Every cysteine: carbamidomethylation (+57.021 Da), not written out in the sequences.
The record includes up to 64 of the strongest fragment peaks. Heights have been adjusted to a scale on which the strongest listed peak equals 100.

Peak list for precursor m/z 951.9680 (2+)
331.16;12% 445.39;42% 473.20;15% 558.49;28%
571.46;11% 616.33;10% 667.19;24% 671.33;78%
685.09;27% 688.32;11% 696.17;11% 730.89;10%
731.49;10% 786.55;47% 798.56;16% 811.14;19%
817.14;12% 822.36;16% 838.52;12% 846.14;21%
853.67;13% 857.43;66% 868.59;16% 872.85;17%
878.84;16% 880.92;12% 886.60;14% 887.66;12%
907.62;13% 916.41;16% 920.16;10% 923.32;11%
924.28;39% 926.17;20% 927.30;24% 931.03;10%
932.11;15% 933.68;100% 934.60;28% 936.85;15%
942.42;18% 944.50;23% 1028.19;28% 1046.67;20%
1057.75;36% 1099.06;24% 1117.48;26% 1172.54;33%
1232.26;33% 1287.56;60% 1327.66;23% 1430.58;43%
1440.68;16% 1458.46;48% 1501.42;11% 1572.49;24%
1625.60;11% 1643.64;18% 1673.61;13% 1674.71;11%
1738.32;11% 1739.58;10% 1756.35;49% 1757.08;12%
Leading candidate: ASENAE(+14.02)DDISADLLNAIK
Confidence: strong
Formula: C79H131N21O33
Theoretical neutral mass: 1901.9218 Da
Intensity explained: 51%
Bonds covered: 15 of 17
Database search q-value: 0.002
Identified fragments: y3 +AIK (331.16), y4 +N (445.39), y5 +L (558.49), y6 +L (671.33), y7 +D (786.55), y8 +A (857.43), y9 +S (944.50), y10 +I (1057.75), y11 +D (1172.54), y12 +D (1287.56), y13 +E(+14.02) (1430.58), y14 +A (1501.42), y16²⁺ +EN (872.85), y17²⁺ +S (916.41), b5 (473.20), b6 +E(+14.02) (616.33), b8 +DD (846.14), b11 +ISA (1117.48), b12 +D (1232.26), b14 +LL (1458.46), b15 +N (1572.49), b16 +A (1643.64), b10-H2O (1028.19), b14-H2O (1440.68), b16-H2O (1625.60), b17-NH3 (1739.58)

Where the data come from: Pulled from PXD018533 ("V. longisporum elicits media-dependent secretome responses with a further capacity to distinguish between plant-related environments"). Derived from Verticillium longisporum. Proteins were cut into peptides with trypsin. Setup: LTQ Orbitrap Velos, CID. MS2 resolution: low (0.5 m/z tolerance).